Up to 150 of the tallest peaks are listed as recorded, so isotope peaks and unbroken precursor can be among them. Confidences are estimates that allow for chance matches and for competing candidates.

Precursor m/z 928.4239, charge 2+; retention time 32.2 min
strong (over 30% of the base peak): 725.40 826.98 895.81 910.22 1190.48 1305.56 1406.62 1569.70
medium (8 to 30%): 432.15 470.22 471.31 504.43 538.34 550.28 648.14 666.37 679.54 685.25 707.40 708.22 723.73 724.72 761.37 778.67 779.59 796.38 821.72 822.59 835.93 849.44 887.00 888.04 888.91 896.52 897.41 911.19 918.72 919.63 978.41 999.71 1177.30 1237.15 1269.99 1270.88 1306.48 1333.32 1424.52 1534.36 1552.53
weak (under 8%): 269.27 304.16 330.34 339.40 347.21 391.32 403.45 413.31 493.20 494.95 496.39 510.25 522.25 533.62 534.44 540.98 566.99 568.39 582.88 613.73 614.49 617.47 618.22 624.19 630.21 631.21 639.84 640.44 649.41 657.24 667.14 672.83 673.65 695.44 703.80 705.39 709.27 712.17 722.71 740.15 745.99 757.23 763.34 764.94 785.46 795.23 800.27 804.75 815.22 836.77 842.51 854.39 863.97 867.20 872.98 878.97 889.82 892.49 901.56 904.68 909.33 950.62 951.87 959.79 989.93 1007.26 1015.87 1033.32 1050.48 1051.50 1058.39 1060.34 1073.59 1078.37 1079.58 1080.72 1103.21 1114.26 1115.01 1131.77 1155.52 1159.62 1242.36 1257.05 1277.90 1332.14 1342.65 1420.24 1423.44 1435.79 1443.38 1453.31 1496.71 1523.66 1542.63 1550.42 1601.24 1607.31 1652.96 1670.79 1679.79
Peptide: NATYTDPDEAVEFVER
Confidence: 99%
Mods: none; Intensity explained: 30%; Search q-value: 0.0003; Measured neutral mass: 1854.833 Da; Stretches of unproven order: N1-A2, V11-E12, F13-V14, E15-R16
Annotated peaks: y2 = 304.16, y4 = 550.28, y7 = 849.44, y8 = 978.41, y10 = 1190.48, y11 = 1305.56, y12 = 1406.62, y13 = 1569.70, y14 = 1670.79, y14^2 = 835.93, b6 = 666.37, b7 = 763.34, b10 = 1078.37, y6-NH3 = 761.37, y9-H2O^2 = 538.34, y14-H2O^2 = 826.98, b4-H2O = 432.15, b6-H2O = 648.14, b10-H2O = 1060.34

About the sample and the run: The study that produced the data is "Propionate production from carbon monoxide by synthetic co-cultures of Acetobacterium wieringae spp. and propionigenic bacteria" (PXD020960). The study covers Acetobacterium wieringae and Anaerotignum neopropionicum DSM 3847. The sample: strain: Acetobacterium wieringae strain JM + Anaerotignum neopropionicum DSM 3847; material: cell pellet; treatment: carbon monoxide with 20 mM acetate; medium: basal medium with 1 mM formate, 0.1 g/L yeast extract, 20 mM acetate, CO/N2/CO2 (50:30:20) headspace; time: day 4; extract: SDS lysate, in-gel trypsin digest; fraction: gel slice 1. The proteins were cleaved with trypsin. Instrument: LTQ Orbitrap (fragmentation by CID). Fragment m/z values are accurate only to about 0.5.